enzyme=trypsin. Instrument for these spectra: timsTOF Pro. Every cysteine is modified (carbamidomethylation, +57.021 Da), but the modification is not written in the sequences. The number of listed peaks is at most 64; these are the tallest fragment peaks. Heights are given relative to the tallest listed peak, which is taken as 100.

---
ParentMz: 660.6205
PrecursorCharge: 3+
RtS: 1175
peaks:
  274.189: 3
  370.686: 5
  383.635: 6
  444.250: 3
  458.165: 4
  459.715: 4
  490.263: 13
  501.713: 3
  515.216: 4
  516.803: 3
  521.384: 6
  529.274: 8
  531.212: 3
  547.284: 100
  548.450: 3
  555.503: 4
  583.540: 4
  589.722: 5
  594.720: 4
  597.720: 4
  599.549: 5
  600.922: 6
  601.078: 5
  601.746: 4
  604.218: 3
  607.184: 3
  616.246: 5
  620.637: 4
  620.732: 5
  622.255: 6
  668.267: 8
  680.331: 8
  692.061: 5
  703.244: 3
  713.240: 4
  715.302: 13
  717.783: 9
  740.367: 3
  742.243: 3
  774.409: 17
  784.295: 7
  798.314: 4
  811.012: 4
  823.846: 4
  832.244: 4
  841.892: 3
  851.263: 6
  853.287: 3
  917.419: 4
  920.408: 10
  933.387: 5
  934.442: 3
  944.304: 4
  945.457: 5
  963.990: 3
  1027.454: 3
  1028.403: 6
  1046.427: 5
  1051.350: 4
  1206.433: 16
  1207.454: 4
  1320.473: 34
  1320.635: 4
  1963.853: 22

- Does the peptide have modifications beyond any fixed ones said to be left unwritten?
  Yes, record deamidation on N8.

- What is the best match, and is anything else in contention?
  YVAHDETN[+0.9840]DCNIGDTVR [95%]

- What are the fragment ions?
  {"274.189": "y2", "490.263": "y4", "547.284": "y5", "774.409": "y7", "934.442": "y8", "823.846": "y14^2+", "715.302": "b6", "1046.427": "b9", "1206.433": "b10", "1320.473": "b11", "529.274": "y5-H2O", "917.419": "y8-NH3", "1028.403": "b9-H2O", "594.720": "b10-H2O^2+"}

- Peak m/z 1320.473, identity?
  The peak at m/z 1320.473 is the ion b11, which here means the first 11 residues (YVAHDETNDCN), charge 1+.

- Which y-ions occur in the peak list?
  y2, y4, y5, y7, y8 and y14.